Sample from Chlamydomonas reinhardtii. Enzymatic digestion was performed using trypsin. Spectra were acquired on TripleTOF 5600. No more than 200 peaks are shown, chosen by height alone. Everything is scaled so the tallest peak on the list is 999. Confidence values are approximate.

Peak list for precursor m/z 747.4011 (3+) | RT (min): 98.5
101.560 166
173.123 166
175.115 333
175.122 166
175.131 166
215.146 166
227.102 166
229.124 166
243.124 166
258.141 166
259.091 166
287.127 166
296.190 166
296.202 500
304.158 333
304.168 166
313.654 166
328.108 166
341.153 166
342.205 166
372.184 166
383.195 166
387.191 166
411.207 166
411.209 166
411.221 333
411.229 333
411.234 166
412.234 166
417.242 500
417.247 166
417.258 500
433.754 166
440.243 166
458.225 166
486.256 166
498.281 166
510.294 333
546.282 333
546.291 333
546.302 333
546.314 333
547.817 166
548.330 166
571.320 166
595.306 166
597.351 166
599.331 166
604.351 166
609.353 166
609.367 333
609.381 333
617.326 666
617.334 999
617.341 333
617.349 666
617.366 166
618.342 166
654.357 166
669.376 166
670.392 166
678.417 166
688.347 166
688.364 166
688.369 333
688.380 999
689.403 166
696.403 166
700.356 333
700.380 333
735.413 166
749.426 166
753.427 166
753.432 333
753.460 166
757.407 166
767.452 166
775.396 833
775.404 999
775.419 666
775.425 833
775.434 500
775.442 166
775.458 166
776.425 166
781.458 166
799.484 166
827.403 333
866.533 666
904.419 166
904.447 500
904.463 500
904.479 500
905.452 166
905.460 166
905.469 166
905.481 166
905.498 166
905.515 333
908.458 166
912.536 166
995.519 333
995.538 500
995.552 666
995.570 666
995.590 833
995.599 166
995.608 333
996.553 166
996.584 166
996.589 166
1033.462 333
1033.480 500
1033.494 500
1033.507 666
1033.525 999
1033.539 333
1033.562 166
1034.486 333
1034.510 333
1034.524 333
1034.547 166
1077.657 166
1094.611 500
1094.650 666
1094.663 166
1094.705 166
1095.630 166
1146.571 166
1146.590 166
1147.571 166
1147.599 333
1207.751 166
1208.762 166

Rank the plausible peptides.
1. VPVVDVSGLEVLEESAAELER: 99%

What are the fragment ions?
175.12 is y1, 304.16 is y2, 417.25 is y3, 546.29 is y4, 617.33 is y5, 688.36 is y6, 775.40 is y7, 904.45 is y8, 1033.48 is y9, 1146.57 is y10, 296.20 is b3, 510.29 is b5, 609.37 is b6, 696.40 is b7, 753.43 is b8, 995.54 is b10, 1094.61 is b11, 735.41 is b8-H2O, 905.45 is y8 iso1, 1147.57 is y10 iso1

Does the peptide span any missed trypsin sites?
Missed cleavages: none.

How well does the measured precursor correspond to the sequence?
The theoretical value, m/z 747.3934, yields a relative error of +10.3 ppm.

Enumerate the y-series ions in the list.
y1, y2, y3, y4, y5, y6, y7, y8, y9 and y10.

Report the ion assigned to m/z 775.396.
The signal at m/z 775.396 corresponds to y7, namely the last 7 residues (SAAELER), charge 1+.